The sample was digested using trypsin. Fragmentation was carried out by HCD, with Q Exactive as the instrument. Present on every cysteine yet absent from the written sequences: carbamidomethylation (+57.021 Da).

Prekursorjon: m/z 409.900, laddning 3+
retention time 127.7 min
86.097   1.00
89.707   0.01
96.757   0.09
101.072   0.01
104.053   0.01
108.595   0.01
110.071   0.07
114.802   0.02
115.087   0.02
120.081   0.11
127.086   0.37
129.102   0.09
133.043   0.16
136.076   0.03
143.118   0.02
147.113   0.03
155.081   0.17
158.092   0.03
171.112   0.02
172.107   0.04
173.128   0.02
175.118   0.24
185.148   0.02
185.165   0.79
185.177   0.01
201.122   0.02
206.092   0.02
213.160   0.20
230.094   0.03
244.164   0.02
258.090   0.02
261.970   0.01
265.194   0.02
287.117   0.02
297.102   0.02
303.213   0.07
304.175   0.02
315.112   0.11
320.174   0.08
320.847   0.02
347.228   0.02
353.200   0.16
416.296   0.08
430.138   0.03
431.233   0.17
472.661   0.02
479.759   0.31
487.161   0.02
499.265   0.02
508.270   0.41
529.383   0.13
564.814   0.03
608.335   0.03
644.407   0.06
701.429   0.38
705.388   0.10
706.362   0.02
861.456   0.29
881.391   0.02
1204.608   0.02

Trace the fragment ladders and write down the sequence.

The precursor is at m/z 409.900, its charge is 3+, and its neutral mass is 1226.678 Da.

y fragments, read from the C-terminus, starting with one water and one proton (19.018):
y1 175.118: +156.100 = R
y2 303.213: +128.095 = K
y3 416.296: +113.083 = L/I
y4 529.383: +113.087 = L/I
y5 644.407: +115.024 = D
y6 701.429: +57.022 = G
y7 861.456: +160.027 = C(+57.02)
Delta mass, final y ion to intact peptide (MH+): 366.23 = a gap that this step does not resolve

Sequence with mass gaps: [gap 366.23]CGDLLKR. L is written for L/I.

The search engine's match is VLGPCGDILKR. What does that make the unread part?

- VLGP: calculated 366.227, observed 366.23
The peptide's calculated mass is 1226.681 Da.

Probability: 99%
Peaks accounted for:
ion	m/z
imm. L/I	86.097
int(GP-28)	127.086
imm. C(cam)	133.043
int(LG-28)	143.118
int(GP)	155.081
y1-17	158.092
int(LG)	171.112
y1	175.118
a2	185.165
b2	213.160
int(PC-28)	230.094
int(PC)	258.090
y4^2	265.194
y2	303.213
int(GPC)	315.112
y8^3	320.174
y3	416.296
int(PCGD)	430.138
y7^2	431.233
y8^2	479.759
y9-18^2	499.265
y9^2	508.270
y4	529.383
y10^2	564.814
y5	644.407
y6	701.429
y7	861.456